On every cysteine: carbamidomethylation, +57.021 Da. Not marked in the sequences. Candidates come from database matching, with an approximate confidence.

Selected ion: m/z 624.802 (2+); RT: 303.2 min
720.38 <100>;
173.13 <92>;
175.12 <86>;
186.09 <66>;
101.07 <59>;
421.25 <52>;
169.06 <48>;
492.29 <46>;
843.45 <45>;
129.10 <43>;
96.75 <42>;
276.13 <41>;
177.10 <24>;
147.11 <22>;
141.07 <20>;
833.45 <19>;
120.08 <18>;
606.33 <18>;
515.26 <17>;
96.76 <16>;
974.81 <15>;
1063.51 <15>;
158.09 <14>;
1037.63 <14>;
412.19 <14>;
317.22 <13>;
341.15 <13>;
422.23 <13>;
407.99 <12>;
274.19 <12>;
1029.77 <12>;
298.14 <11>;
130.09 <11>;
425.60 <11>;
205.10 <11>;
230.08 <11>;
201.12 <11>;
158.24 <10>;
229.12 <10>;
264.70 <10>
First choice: ANDDLNNAFVR (confidence 0.99)
Modified residues: none; Chemical formula: C52H81N17O19; Calculated mass: 1247.5895 Da; Intensity explained: 47%; Bonds covered: 8 of 10; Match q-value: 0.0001
Peak labels: y6 (720.38), y1 (175.12), b2 (186.09), y3 (421.25), b2-NH3 (169.06), y4 (492.29), y7 (833.45), imm(F) (120.08), y5 (606.33), y9 (1063.51), a2 (158.09), y2 (274.19), internal-ND (230.08), internal-DL-CO (201.12), internal-DL (229.12)

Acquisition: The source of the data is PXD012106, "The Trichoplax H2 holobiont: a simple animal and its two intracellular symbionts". Taxonomy: Trichoplax sp. H2. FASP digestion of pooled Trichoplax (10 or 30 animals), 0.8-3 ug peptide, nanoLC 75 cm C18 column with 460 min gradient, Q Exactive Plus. Sample details: material: whole animals. Protease for the digest: trypsin. The peptide ions were fragmented by HCD.